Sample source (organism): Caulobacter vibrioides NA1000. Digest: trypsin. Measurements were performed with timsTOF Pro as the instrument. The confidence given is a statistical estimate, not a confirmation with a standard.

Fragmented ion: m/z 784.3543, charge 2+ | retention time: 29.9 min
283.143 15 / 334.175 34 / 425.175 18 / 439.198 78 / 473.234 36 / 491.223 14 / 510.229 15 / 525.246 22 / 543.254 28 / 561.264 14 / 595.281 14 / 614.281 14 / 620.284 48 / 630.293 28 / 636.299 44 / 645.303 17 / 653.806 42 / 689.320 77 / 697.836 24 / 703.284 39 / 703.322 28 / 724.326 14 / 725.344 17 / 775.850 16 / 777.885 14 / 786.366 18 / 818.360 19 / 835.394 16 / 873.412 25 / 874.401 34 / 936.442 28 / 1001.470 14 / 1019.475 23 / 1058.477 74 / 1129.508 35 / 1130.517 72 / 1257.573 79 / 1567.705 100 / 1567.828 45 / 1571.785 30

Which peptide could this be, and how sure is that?
YFQAGQGIDDYYK [0.99]

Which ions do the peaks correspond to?
283.143 (a(2)) | 439.198 (b(3)) | 473.234 (y(3)) | 510.229 (b(4)) | 620.284 (y(11)-H2O^2) | 703.284 (y(5)) | 775.850 (prec-NH3^2) | 873.412 (y(7)) | 1001.470 (y(8)) | 1058.477 (y(9)) | 1129.508 (y(10)) | 1257.573 (y(11)) | 1567.705 (prec)